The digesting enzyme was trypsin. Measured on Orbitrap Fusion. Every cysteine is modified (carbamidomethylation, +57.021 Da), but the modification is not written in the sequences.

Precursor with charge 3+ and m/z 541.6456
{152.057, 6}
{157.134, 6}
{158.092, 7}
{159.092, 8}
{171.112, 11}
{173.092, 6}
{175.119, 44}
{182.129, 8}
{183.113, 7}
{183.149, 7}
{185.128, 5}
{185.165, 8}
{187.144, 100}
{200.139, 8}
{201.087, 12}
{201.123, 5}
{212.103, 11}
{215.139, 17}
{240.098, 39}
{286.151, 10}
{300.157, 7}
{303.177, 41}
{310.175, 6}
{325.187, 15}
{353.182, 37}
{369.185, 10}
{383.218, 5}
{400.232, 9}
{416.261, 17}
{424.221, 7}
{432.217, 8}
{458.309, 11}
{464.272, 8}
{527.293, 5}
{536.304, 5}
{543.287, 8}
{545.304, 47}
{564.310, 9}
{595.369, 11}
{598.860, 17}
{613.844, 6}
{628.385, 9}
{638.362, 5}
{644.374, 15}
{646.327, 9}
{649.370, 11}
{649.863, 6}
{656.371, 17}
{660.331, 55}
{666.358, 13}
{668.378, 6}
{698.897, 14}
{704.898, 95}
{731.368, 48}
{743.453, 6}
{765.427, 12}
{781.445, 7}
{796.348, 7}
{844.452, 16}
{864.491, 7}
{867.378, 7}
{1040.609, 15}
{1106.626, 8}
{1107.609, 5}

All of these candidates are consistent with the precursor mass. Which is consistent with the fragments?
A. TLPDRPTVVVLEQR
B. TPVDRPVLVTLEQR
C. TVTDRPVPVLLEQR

Final answer: A, TLPDRPTVVVLEQR.

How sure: 99%
Fragment matches: y1-NH3 = 158.092; y1 = 175.119; int TV-H2O = 183.113; a2 = 187.144; int TV = 201.123; b2 = 215.139; y2-NH3 = 286.151; y2 = 303.177; int PDR = 369.185; y3 = 432.217; y4-H2O = 527.293; y4 = 545.304; y10++ = 598.860; y5 = 644.374; y11++ = 656.371; int PDRPTV = 666.358; y12++ = 704.898; y9 = 1040.609